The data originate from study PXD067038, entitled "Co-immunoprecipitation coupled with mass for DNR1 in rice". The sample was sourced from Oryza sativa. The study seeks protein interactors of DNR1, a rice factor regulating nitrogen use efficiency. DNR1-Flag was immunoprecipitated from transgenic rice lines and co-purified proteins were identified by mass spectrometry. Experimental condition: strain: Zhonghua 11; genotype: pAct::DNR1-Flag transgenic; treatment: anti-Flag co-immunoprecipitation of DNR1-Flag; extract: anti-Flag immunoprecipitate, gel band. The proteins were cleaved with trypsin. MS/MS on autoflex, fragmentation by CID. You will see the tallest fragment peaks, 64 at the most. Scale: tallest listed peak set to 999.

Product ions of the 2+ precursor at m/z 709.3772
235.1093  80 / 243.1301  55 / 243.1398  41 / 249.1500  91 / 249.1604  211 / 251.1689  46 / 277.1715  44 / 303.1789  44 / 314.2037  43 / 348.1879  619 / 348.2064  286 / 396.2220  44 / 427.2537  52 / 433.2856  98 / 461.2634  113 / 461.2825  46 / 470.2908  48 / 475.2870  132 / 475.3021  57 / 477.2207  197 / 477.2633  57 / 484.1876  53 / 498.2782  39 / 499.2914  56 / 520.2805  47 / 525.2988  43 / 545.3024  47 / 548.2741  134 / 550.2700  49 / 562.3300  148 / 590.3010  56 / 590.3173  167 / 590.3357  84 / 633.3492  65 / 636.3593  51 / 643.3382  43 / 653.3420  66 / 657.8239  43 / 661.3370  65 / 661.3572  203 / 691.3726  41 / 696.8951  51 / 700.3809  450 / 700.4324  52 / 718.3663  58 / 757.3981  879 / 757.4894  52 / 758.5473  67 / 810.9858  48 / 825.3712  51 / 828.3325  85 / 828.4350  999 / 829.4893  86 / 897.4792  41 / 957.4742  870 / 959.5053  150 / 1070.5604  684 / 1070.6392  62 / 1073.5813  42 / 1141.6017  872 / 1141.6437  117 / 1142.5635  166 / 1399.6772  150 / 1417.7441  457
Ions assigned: [(700.3809, "y5+"), (757.3981, "y6+ +G"), (828.4350, "y7+ +A"), (957.4742, "y8+ +E"), (1070.5604, "y9+ +L"), (1141.6017, "y10+ +A"), (348.1879, "b3+ +LYA"), (461.2825, "b4+ +L"), (590.3173, "b5+ +E"), (661.3572, "b6+ +A"), (718.3663, "b7+ +G"), (643.3382, "b6-H2O+"), (249.1604, "a2+"), (1417.7441, "parent+"), (235.1093, "internal YA")]
Proposed sequence: LYALEAGPEWIR
Match probability: 0.99
Alternative assignments: none
Calculated monoisotopic mass: 1416.7402 Da
Intensity explained: 64%
Cleavages seen: 6 of 11
Peptide ends: one end was not made by the enzyme
Residues whose order the peaks leave open: L1-Y2, P8-R12